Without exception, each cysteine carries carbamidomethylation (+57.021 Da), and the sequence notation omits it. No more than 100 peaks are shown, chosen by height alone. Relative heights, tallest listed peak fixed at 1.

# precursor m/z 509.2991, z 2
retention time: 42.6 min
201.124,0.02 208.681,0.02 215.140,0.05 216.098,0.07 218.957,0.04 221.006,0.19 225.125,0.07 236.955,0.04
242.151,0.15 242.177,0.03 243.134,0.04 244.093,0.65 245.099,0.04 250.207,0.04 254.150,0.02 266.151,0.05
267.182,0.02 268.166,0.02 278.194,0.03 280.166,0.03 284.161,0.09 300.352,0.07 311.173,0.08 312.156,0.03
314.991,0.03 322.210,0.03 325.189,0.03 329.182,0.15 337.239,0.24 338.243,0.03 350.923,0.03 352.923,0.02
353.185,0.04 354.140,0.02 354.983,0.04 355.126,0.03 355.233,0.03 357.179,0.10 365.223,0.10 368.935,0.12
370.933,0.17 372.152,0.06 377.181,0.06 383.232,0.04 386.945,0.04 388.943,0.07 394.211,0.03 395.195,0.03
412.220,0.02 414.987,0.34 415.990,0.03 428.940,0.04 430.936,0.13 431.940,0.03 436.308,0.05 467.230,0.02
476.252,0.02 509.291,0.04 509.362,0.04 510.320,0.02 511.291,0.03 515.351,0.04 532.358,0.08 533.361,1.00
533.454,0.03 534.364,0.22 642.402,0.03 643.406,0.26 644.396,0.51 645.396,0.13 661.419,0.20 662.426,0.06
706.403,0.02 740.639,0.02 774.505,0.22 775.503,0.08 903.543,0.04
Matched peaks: 250.207 y2 +VK[Label:2H(4)], 337.239 y3 +S, 436.308 y4 +V, 533.361 y5 +P, 267.182 y5(2+), 661.419 y6 +Q, 774.505 y7 +I, 903.543 y8 +E, 244.093 b3 +GGE, 357.179 b4 +I, 515.351 y5-H2O, 643.406 y6-H2O, 644.396 y6-NH3, 322.210 y6-H2O(2+), 467.230 b5-H2O, 216.098 a3, 329.182 a4, 215.140 EI-CO internal, 225.125 EI-H2O internal, 242.151 IQ internal, 243.134 EI internal, 266.151 PVS-H2O internal, 284.161 PVS internal, 325.189 QPV internal, 383.232 PVSV internal, 412.220 QPVS internal, 245.099 b3 iso1, 338.243 y3 iso1, 534.364 y5 iso1, 645.396 y6-NH3 iso1, 662.426 y6 iso1, 775.503 y7 iso1
Assignment: GGEIQPVSVK[Label:2H(4)]
How sure: 99%
PTMs: a SILAC label on K10
Molecular formula: C44H72[2H]4N12O15
Precursor error: +3.2 ppm
Backbone bonds with an ion: 7 of 9
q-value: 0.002
Precursor neutral mass: 1016.584 Da
Order not fixed by the main ion series: V9-K10

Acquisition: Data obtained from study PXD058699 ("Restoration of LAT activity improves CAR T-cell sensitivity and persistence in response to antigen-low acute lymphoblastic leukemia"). Species of origin: Homo sapiens. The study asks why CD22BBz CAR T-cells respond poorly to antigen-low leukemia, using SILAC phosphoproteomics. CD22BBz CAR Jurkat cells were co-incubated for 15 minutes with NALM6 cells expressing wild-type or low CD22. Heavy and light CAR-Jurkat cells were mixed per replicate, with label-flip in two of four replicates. Sample conditions: strain: Jurkat (CD22BBz CAR clone) co-incubated with NALM6; material: cells; time: 15 min co-incubation; extract: phosphopeptides (TiO2 and Fe-NTA enrichment); fraction: high pH fraction 11. Cleaved with trypsin. Instrument used: Q Exactive HF-X. Fragmentation used: HCD.